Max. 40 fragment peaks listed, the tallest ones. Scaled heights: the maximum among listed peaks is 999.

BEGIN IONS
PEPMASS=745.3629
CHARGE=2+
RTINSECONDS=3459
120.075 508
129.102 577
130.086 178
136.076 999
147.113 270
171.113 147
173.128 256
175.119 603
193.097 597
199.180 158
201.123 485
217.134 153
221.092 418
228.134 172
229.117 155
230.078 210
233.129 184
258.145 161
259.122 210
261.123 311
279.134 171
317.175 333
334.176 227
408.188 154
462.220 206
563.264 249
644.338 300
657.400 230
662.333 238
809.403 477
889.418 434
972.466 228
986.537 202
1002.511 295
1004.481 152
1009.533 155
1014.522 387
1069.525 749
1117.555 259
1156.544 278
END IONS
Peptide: GYLSPYFVTN(deam)AEK, fairly high
Modifications: deamidation on N10; Chemical formula: C70H100N14O22; Theoretical neutral mass: 1488.7137 Da; Backbone bonds with an ion: 9 of 12; Order not shown by the fragments: G1-Y2, N10-E12
Fragment ions:
y1-H2O: 129.102
y1-NH3: 130.086
imm. Y: 136.076
y1: 147.113
LS-CO internal: 173.128
a2: 193.097
LS internal: 201.123
b2: 221.092
PY-CO internal: 233.129
y2-H2O: 258.145
PY internal: 261.123
b3: 334.176
PYF internal: 408.188
y4: 462.220
y5: 563.264
y6: 662.333
y7: 809.403
y8: 972.466
y9: 1069.525
y10: 1156.544

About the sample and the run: Digestion: trypsin. Mass spectrometer: Q Exactive.